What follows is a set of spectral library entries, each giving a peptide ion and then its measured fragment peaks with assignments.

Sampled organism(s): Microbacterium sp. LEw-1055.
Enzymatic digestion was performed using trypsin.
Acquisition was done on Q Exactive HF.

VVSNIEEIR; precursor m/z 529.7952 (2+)
(86.097 1263) [imm L/I]
(171.149 9999) [a2]
(175.119 2066) [y1]
(197.128 301)
(199.144 2412) [b2]
(202.082 1533) [internal SN]
(212.902 474)
(271.176 311) [y2-NH3]
(288.201 2210) [y2]
(417.245 801) [y3]
(546.285 1294) [y4]
(659.374 300) [y5]
(773.414 410) [y6]
(860.449 3593) [y7]
(959.507 269) [y8]
Posterior probability: 99%